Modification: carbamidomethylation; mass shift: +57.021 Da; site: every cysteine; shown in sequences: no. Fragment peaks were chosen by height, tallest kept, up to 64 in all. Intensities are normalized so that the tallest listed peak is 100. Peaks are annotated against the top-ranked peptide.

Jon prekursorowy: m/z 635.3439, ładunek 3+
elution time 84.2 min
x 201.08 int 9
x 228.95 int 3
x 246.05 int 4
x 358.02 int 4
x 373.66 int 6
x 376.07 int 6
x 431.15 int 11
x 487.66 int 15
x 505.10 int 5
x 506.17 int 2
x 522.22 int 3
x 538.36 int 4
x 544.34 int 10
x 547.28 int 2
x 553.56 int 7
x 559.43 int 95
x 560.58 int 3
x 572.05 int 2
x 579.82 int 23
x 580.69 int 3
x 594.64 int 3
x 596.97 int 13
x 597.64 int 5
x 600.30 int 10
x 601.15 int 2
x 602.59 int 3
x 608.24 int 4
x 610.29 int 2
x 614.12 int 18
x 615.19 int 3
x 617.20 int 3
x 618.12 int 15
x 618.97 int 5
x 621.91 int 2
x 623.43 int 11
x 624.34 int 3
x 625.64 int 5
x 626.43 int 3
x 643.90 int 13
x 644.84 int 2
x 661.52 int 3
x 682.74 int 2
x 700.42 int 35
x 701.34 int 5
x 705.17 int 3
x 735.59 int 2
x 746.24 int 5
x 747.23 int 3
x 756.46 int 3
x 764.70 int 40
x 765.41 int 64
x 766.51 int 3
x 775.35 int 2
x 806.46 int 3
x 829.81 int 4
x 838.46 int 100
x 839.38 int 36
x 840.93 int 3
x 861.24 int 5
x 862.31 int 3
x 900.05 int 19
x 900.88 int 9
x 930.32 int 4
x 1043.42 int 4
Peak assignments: 246.05 (y_2); 505.10 (y_4); 618.12 (y_5); 746.24 (y_6); 431.15 (y_7²⁺); 623.43 (y_11²⁺); 579.82 (b_10²⁺); 643.90 (b_11²⁺); 700.42 (b_12²⁺); 764.70 (b_13²⁺); 829.81 (b_14²⁺); 600.30 (y_5-H2O); 506.17 (y_4 13C); 601.15 (y_5-H2O 13C); 618.97 (y_5 13C)
Candidates:
1. LM(ox)RQLGLTDNQIQMVK | 98%
PTMs: oxidation on M2
Calculated monoisotopic mass: 1903.0019 Da
Precursor mass error: +4.2 ppm
Measured neutral mass: 1903.010 Da
Order taken from the database: L1-L5, G6-D9, V15-K16

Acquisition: Proteolysis: trypsin. Peptides were fragmented with CID. The fragment scans are low resolution (about ±0.5 m/z).